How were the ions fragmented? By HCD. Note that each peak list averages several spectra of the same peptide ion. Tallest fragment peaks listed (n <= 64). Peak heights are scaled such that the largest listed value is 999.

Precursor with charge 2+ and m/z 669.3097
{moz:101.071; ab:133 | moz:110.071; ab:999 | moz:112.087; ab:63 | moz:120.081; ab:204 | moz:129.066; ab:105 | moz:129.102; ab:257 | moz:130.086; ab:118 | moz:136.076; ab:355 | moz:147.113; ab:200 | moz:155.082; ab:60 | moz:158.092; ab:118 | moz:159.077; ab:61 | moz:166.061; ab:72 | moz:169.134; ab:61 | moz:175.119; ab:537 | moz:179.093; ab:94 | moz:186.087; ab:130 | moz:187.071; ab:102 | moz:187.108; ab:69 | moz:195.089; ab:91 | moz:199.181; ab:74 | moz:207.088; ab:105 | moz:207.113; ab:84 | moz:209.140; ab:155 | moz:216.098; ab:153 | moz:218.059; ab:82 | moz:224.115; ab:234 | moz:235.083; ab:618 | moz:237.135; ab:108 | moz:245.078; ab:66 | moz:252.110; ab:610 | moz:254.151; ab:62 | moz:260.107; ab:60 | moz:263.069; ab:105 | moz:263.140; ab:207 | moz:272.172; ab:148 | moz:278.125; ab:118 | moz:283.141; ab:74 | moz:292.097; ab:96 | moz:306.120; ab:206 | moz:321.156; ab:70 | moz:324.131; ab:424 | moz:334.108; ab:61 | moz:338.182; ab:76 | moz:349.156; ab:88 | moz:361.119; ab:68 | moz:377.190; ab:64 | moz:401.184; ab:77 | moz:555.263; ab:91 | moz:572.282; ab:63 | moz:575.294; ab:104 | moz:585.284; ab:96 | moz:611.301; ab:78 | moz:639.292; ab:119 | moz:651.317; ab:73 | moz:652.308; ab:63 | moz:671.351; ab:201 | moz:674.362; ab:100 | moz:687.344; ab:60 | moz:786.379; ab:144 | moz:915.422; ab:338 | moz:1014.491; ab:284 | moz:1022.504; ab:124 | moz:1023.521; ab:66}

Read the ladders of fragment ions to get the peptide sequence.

Precursor at m/z 669.3097 and 2+, hence neutral mass 1336.605 Da.

y series, read from the C-terminus, starting from water plus a proton (19.018):
y1 175.119: +156.101 = R
y2 338.182: +163.063 = Y
y4 572.282: +234.100 = a gap that may be A + Y, or F + S, or H + P (this step gives no order)
y5 671.351: +99.069 = V
y6 786.379: +115.028 = D
y7 915.422: +129.043 = E
y8 1014.491: +99.069 = V
Whole peptide (MH+) minus the last y ion: 323.12 = a gap that may be H + W (this step gives no order)

b fragments, read from the N-terminus, starting with one proton (1.007):
b? 187.071: +186.064 = a gap that may be W, or A + D, or E + G (this step gives no order)
b? 324.131: +137.060 = H

Putting the steps together: <gap 186.064>HVEDV<gap 234.100>YR. This is not a full sequence.

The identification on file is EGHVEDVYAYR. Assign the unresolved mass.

186.064: EG, 186.064 by calculation
234.100: YA, 234.100 by calculation
Calculated mass 1336.605 Da; observed 1336.605 Da.

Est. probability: 99%
Peak annotations: 175.119 -> y_1, 338.182 -> y_2, 572.282 -> y_4, 671.351 -> y_5, 786.379 -> y_6, 915.422 -> y_7, 1014.491 -> y_8, 187.071 -> b_2, 324.131 -> b_3, 158.092 -> y_1-NH3, 321.156 -> y_2-NH3, 306.120 -> b_3-H2O, 159.077 -> a_2, 195.089 -> int(GH), 209.140 -> int(HV-CO), 237.135 -> int(HV), 245.078 -> int(ED), 263.140 -> int(VY), 110.071 -> imm. H, 112.087 -> imm. R-NH3, 136.076 -> imm. Y